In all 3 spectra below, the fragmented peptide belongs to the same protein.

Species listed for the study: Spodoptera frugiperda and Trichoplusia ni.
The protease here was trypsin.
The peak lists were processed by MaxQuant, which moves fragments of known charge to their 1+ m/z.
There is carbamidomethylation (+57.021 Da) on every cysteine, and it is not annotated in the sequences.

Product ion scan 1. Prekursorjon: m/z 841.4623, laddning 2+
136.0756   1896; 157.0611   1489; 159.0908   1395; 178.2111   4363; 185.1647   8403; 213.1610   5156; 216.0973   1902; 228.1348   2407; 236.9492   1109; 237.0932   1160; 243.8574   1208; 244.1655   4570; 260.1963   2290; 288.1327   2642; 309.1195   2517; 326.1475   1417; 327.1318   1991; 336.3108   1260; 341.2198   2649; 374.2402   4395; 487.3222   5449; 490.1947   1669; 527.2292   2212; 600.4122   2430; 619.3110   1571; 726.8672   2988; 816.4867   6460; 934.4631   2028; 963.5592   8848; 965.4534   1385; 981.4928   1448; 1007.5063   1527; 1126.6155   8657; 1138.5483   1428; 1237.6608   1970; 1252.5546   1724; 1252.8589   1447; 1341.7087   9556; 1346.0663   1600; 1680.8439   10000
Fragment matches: 260.1963 y(2) +LK, 374.2402 y(3) +N, 487.3222 y(4) +L, 600.4122 y(5) +I, 816.4867 y(7) +SE, 963.5592 y(8) +F, 1126.6155 y(9) +Y, 1341.7087 y(11) +SQ, 213.1610 b(2) +LV, 341.2198 b(3) +Q, 1237.6608 y(10)-NH3, 726.8672 y(12)-NH3++, 185.1647 a(2), 216.0973 int QS, 228.1348 int VQ, 136.0756 Y immonium
Best candidate: LVQSQYFSEILNLK, very high, 99%

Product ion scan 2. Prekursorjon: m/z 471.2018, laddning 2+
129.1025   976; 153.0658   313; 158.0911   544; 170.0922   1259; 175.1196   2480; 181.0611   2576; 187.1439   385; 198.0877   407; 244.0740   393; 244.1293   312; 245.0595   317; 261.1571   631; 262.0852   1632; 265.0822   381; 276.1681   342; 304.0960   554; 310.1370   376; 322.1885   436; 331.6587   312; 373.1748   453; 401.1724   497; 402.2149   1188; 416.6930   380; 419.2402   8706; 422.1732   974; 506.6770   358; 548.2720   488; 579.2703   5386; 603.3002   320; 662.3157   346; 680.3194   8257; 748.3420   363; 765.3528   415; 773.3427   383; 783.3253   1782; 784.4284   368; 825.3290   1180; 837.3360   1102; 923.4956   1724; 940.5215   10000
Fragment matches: 175.1196 y(1) +R, 322.1885 y(2) +F, 419.2402 y(3) +P, 579.2703 y(4) +C, 680.3194 y(5) +T, 262.0852 b(2) +NM[Oxidation], 158.0911 y(1)-NH3, 402.2149 y(3)-NH3, 662.3157 y(5)-H2O, 331.6587 y(5)-H2O++, 198.0877 b(2)-CH4SO, 244.0740 b(2)-H2O, 245.0595 b(2)-NH3
Best candidate: NM[Oxidation]TCPFR, very high, 99%

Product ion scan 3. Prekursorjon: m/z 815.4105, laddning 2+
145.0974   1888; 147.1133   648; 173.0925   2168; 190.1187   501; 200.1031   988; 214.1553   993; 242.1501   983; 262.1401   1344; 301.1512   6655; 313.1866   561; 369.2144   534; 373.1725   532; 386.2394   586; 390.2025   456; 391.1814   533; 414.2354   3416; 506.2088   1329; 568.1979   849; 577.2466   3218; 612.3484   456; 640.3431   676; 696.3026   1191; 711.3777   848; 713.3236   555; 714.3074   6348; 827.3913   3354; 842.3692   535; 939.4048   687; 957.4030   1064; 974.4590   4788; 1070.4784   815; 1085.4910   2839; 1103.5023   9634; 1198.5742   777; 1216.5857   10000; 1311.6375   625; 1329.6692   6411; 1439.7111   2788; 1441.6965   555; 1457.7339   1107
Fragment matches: 147.1133 y(1) +K, 262.1401 y(2) +D, 391.1814 y(3) +E, 506.2088 y(4) +D, 577.2466 y(5) +A, 714.3074 y(6) +H, 827.3913 y(7) +L, 974.4590 y(8) +F, 1103.5023 y(9) +E, 1216.5857 y(10) +I, 1329.6692 y(11) +L, 1457.7339 y(12) +Q, 173.0925 b(2) +TA, 301.1512 b(3) +Q, 414.2354 b(4) +L, 373.1725 y(3)-H2O, 696.3026 y(6)-H2O, 1085.4910 y(9)-H2O, 1198.5742 y(10)-H2O, 1439.7111 y(12)-H2O, 145.0974 a(2), 386.2394 a(4), 200.1031 int AQ, 214.1553 int QL-CO, 242.1501 int QL, 313.1866 int AQL, 390.2025 int IEF
Best candidate: TAQLIEFLHADEDK, very high, 99%

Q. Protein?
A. tRNA (cytosine(34)-C(5))-methyltransferase (LOC113494141, A0A7E5VIP3, Trichoplusia ni).

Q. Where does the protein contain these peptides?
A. LVQSQYFSEILNLK (112-125), TAQLIEFLHADEDK (216-229), NMTCPFR (571-577).

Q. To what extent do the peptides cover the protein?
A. Out of 735 residues, 35; that is 5%.